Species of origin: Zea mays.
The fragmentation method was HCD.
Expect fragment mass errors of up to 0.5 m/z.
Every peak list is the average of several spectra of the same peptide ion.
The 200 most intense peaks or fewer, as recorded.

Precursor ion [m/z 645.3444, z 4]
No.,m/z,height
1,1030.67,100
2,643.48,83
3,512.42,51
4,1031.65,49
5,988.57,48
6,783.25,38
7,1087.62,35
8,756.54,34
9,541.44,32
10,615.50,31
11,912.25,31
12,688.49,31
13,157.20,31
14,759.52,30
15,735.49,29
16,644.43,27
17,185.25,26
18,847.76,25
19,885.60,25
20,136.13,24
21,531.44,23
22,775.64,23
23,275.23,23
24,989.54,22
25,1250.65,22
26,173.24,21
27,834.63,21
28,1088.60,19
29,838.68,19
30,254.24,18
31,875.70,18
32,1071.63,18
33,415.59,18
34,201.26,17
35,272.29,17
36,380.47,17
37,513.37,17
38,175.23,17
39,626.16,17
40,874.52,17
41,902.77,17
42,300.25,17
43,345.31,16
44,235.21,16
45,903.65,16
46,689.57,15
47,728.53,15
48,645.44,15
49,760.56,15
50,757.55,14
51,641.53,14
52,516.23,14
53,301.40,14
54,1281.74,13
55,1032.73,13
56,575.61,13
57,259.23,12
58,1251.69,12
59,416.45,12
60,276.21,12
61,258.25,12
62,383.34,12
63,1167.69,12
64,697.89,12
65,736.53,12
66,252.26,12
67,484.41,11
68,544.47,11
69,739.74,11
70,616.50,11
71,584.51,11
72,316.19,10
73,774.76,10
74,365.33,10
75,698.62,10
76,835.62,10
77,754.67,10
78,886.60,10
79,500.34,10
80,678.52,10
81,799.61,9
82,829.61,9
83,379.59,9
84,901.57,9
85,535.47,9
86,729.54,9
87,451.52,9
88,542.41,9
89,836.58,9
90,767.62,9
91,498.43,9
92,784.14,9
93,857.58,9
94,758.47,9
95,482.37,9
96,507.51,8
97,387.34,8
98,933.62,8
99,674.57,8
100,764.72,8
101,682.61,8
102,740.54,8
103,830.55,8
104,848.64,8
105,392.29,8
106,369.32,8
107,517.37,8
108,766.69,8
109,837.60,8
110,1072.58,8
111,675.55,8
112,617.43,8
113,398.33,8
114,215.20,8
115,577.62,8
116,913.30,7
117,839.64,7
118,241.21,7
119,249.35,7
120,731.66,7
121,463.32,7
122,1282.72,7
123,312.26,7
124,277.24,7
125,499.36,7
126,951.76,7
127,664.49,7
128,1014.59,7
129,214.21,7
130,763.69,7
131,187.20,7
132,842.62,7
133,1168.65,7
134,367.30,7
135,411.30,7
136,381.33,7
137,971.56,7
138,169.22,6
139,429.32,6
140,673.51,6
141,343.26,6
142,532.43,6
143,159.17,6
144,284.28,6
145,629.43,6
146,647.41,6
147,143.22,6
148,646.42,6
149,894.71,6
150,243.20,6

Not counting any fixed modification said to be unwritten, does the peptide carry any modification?
No reportable modification.

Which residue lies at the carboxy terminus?
Residue: arginine (R).

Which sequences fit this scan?
RQLNMLEEGLINHPVVGFGELGR
Match confidence: confident

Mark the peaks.
* 143.22 = b2++
* 157.20 = y1-H2O
* 175.23 = y1
* 214.21 = y2-H2O
* 215.20 = y2-NH3
* 345.31 = y3
* 398.33 = b3
* 484.41 = a4
* 512.42 = b4
* 531.44 = y5
* 532.43 = y5 isotope
* 584.51 = y11++
* 615.50 = b16+++
* 641.53 = y12++
* 678.52 = y6
* 735.49 = y7
* 736.53 = y7 isotope
* 754.67 = y14++
* 756.54 = b6
* 757.55 = b6 isotope
* 783.25 = y15++
* 834.63 = y8
* 835.62 = y8 isotope
* 847.76 = y16++
* 857.58 = a7
* 885.60 = b7
* 886.60 = b7 isotope
* 912.25 = y17++
* 933.62 = y9
* 1014.59 = b8
* 1030.67 = y10
* 1031.65 = y10 isotope
* 1071.63 = b9
* 1072.58 = b9 isotope
* 1167.69 = y11
* 1168.65 = y11 isotope
* 1281.74 = y12
* 1282.72 = y12 isotope

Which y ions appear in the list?
y1, y3, y5, y6, y7, y8, y9, y10, y11, y12, y14, y15, y16 and y17.

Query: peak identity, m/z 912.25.
The peak at m/z 912.25 comes from y17++, that is, the last 17 residues (EEGLINHPVVGFGELGR), charge 2+.